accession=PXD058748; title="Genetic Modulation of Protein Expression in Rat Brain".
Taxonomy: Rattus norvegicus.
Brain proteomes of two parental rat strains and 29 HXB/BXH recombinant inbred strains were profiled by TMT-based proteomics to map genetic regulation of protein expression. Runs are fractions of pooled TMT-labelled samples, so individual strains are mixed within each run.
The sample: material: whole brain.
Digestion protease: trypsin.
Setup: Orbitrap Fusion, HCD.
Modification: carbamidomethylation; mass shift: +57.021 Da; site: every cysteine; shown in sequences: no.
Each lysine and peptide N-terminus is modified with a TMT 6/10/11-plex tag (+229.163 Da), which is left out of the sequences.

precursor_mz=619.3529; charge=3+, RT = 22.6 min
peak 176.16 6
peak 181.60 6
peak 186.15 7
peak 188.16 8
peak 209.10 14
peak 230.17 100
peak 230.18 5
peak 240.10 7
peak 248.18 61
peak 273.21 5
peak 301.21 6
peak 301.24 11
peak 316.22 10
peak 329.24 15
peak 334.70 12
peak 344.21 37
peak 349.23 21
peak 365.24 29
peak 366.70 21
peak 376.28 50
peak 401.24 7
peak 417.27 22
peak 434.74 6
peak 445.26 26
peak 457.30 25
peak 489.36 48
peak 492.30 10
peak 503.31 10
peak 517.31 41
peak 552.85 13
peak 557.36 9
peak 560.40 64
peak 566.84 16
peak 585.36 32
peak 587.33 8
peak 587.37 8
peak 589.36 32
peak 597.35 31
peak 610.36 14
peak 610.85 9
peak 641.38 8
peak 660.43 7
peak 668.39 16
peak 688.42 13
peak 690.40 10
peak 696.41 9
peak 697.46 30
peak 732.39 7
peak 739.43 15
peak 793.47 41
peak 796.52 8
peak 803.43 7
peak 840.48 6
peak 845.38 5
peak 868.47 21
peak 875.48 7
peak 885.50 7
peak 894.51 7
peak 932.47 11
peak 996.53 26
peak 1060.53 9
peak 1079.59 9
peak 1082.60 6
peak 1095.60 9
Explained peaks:
y1	376.28
y2	489.36
y3	560.40
y4	697.46
y4 2+	349.23
y5	796.52
b1	329.24
b2	457.30
b3	585.36
b4	732.39
b5	803.43
b6	932.47
b7	1060.53
b4-CH4SO	668.39
b5-CH4SO	739.43
b6-CH4SO	868.47
b7-CH4SO	996.53
b8-CH4SO	1095.60
a1	301.24
a3	557.36
tag ion	230.17
Matches:
1. VQQM(ox)AEQVHALK (confidence 0.99)
PTMs: oxidation on M4
From protein: Golgin subfamily A member 2 (Golga2, Q62839)
Location: 411-422
Observed mass: 1855.037 Da
Order taken from the database: none